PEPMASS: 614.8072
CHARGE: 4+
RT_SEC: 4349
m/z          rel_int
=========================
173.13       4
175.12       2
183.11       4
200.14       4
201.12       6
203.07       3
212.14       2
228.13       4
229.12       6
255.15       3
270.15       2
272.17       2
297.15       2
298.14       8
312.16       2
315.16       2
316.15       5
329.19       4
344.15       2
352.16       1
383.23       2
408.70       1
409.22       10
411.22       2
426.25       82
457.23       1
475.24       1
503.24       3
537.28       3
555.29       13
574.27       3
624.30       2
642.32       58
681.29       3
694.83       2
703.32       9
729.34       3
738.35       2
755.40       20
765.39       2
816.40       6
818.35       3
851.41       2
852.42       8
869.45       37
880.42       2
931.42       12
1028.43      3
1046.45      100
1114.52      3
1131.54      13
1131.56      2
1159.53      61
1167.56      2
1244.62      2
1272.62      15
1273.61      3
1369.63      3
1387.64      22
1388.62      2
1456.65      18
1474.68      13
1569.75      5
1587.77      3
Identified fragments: y1 = 175.12, y2 = 272.17, y3 = 329.19, y4 = 426.25, y5 = 555.29, y6 = 642.32, y7 = 755.40, y8 = 869.45, b2 = 229.12, b4 = 503.24, b5 = 574.27, b6 = 703.32, b6++ = 352.16, b7 = 816.40, b7++ = 408.70, b8 = 931.42, b9 = 1046.45, b10 = 1159.53, b11 = 1272.62, b12 = 1387.64, b13 = 1474.68, b14 = 1587.77, b15++ = 851.41, y2-NH3 = 255.15, y3-NH3 = 312.16, y4-NH3 = 409.22, y5-H2O = 537.28, y6-H2O = 624.30, y8-NH3 = 852.42, y11-NH3 = 1167.56, b12-H2O = 1369.63, b14-H2O = 1569.75, a2 = 201.12, a10 = 1131.54, a11 = 1244.62, internal-LN-CO = 200.14, internal-DS = 203.07, internal-LN = 228.13, internal-SLN-H2O = 297.15, internal-LDS-H2O = 298.14, internal-SLN = 315.16, internal-LDS = 316.15, internal-LDD = 344.15, internal-LDDI = 457.23
Ranked matches:
1. VEHHAELDDILDSLNLSEPGPR, probability 99%
Modified residues: none
Theoretical neutral mass: 2455.1979 Da
Precursor mass error: +0.7 ppm
From protein: Tr-type G domain-containing protein (SMACR_07872, A0A8S8ZCQ3)
Location: 71-92
Organism: Sordaria macrospora
Observed mass: 2455.200 Da
Residues whose order the peaks leave open: V1-E2

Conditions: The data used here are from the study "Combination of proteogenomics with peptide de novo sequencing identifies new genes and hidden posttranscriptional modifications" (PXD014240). The sample was prepared from Sordaria macrospora. The sample: strain: R19027 (wild type); genotype: wild type; genome: PRJNA391581; material: mycelium; time: 7 days; medium: BMM liquid medium; method: trypsin digestion, pH 8. Proteins were proteolysed with trypsin.